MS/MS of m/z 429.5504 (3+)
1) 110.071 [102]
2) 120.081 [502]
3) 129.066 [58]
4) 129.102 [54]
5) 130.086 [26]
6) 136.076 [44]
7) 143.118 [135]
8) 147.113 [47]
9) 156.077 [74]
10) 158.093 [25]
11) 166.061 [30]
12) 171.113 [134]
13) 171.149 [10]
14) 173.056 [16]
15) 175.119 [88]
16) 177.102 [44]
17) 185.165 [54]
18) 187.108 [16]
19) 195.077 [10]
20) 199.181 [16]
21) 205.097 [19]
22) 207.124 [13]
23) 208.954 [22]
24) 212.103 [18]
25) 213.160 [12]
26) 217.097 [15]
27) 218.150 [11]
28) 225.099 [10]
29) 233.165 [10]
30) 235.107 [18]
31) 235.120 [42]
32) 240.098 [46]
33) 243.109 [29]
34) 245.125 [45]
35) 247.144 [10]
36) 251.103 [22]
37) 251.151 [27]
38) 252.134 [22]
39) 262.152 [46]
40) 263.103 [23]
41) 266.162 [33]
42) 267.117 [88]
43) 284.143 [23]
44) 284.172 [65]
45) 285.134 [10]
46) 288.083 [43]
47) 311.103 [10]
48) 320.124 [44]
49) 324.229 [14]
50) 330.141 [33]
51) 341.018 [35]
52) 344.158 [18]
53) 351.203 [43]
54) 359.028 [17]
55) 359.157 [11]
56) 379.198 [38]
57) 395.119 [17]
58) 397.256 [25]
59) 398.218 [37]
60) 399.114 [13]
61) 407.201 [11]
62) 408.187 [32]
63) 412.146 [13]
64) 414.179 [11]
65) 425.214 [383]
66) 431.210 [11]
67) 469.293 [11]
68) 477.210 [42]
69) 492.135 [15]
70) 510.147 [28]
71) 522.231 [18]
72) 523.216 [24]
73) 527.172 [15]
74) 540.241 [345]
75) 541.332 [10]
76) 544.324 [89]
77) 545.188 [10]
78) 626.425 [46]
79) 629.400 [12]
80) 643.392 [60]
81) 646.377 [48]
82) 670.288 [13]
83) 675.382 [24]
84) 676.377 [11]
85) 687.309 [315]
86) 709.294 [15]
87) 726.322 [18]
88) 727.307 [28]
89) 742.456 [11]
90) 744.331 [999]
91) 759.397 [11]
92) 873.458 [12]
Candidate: EQGDDVVFLHK (confident, 99%)
Theoretical neutral mass: 1285.6303 Da
Error: -0.7 ppm
Intensity explained: 21%
Bonds covered: 6 of 10
From protein: DNA mismatch repair protein MutS (mutS, A0A857DK24)
Protein positions: 740-750
Peak assignments:
110.071: imm(H)
120.081: imm(F)
129.102: y1-H2O
130.086: y1-NH3
147.113: y1
240.098: b2-H2O
266.162: y2-H2O
284.172: y2
397.256: y3
412.146: b4-H2O
527.172: b5-H2O
544.324: y4
545.188: b5
643.392: y5
742.456: y6
Likely interfering peptide: LGFDYSR [z=2] - b2 171.113, y1 175.119, y2 262.152, y3 425.214, y4 540.241, y5 687.309, y6 744.331

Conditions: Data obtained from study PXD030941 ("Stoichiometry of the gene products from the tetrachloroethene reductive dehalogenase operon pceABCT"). The analysed material came from Dehalobacter restrictus. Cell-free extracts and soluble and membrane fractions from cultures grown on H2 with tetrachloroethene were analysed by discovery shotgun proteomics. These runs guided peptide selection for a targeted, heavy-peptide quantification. The protein sample was treated with trypsin for digestion. Tandem mass spectra were obtained on Orbitrap Exploris 480 by means of HCD fragmentation.